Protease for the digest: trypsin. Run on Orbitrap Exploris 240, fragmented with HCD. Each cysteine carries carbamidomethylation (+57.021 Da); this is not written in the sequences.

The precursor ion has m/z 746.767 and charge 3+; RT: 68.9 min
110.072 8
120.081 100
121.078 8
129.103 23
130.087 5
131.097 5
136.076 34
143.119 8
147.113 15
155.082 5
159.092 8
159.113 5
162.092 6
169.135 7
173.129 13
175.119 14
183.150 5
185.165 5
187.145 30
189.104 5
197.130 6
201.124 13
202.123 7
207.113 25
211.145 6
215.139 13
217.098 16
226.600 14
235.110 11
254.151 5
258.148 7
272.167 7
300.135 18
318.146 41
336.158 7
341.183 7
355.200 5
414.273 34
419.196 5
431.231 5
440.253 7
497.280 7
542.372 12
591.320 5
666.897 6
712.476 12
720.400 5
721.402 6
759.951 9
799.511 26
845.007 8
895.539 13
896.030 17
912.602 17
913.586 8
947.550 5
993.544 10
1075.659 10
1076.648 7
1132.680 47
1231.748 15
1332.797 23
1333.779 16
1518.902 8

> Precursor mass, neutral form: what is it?
Applying (m/z − 1.00728) × 3 yields 2237.279 Da.

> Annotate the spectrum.
147.11 y(1) +K | 159.11 y(3)^2+ +GI | 414.27 y(4) +P | 542.37 y(5) +K | 712.48 y(7) +GI | 799.51 y(8) +S | 912.60 y(9) +L | 1075.66 y(10) +Y | 1132.68 y(11) +G | 1231.75 y(12) +V | 1332.80 y(13) +T | 666.90 y(13)^2+ | 1518.90 y(15) +SV | 759.95 y(15)^2+ | 845.01 y(17)^2+ +GI | 895.54 y(18)^2+ +T | 235.11 b(2) +FS | 336.16 b(3) +T | 720.40 b(7) | 129.10 y(1)-H2O | 130.09 y(1)-NH3 | 217.10 b(2)-H2O | 318.15 b(3)-H2O | 431.23 b(4)-H2O | 207.11 a(2) | 155.08 int. PG | 173.13 int. IS-CO | 187.15 int. TI-CO | 197.13 int. TI-H2O | 201.12 int. IS | 215.14 int. TI | 258.15 int. GIS | 120.08 immonium F | 136.08 immonium Y

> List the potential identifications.
FSTITGISVTVGYLSGIKPGIK [confident]